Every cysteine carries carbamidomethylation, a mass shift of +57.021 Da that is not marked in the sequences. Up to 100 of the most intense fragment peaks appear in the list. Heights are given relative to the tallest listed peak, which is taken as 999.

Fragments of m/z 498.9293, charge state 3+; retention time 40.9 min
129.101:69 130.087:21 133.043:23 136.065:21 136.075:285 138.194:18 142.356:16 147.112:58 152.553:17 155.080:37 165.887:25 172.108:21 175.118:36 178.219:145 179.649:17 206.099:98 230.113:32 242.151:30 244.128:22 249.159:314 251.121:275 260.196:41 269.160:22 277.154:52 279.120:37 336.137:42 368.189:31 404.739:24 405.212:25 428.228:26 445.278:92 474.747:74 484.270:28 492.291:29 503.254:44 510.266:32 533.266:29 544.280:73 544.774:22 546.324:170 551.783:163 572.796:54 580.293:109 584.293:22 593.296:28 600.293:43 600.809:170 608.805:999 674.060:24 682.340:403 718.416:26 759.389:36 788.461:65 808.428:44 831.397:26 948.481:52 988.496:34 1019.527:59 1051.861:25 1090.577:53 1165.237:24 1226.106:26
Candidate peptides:
  YIQAACK(gg)TGQIK	99%
Modifications: a diglycine remnant of ubiquitin on K7
Theoretical neutral mass: 1493.7660 Da
Backbone bonds with an ion: 9 of 11
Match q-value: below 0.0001
Labelled peaks:
129.101,y1-H2O
130.087,y1-NH3
133.043,C(cam) immonium
136.075,Y immonium
147.112,y1
249.159,a2
260.196,y2
277.154,b2
405.212,b3
445.278,y4
474.747,y7²⁺
510.266,y8²⁺
546.324,y5
600.809,y10-H2O²⁺
788.461,y6
948.481,y7
1019.527,y8
1090.577,y9

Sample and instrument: Material from Homo sapiens was analysed. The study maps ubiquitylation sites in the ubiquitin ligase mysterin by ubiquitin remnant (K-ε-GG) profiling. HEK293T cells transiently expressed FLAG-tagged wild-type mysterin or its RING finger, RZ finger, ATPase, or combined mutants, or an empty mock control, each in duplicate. The sample: strain: HEK293T; material: cells; genotype: mysterin wild type overexpression; extract: K-ε-GG ubiquitin remnant peptide enrichment. Peptides were produced with trypsin as the protease. How were the spectra acquired? On Orbitrap Fusion Lumos, using HCD.